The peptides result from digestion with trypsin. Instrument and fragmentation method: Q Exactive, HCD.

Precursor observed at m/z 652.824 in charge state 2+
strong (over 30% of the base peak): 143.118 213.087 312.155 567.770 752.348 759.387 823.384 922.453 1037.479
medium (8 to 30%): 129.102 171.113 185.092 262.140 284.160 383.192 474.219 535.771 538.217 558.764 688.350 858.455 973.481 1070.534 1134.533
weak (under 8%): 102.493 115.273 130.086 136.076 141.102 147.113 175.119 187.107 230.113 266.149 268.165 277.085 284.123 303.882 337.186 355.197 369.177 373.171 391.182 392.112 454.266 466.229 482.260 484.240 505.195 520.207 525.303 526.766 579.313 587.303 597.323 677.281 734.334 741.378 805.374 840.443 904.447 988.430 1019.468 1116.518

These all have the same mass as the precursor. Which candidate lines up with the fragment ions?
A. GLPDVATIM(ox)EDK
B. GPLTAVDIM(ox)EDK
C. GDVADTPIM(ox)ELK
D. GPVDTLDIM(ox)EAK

Answer: A
Matching b and y ions: 14 for A, 6 for B, 1 for C and 2 for D.

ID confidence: 0.99
Labelled peaks:
y1-H2O: 129.102
y1-NH3: 130.086
a2: 143.118
y1: 147.113
b2: 171.113
int. PD-CO: 185.092
int. PD: 213.087
y2: 262.140
b3: 268.165
int. M(ox)E: 277.085
int. PDV: 312.155
a4: 355.197
y3-H2O: 373.171
b4: 383.192
y3: 391.182
int. M(ox)ED: 392.112
a5: 454.266
y4-CH4SO: 474.219
b5: 482.260
int. PDVAT: 484.240
int. IM(ox)ED: 505.195
y4-H2O: 520.207
y10-CH4SO++: 535.771
y4: 538.217
y10-H2O++: 558.764
y10++: 567.770
y5-CH4SO: 587.303
int. PDVATI: 597.323
y6-CH4SO: 688.350
y6-H2O: 734.334
y6: 752.348
y7-CH4SO: 759.387
y7-H2O: 805.374
y7: 823.384
y8-CH4SO: 858.455
y8-H2O: 904.447
y8: 922.453
y9-CH4SO: 973.481
y9-H2O: 1019.468
y9: 1037.479
y10-CH4SO: 1070.534
y10-H2O: 1116.518
y10: 1134.533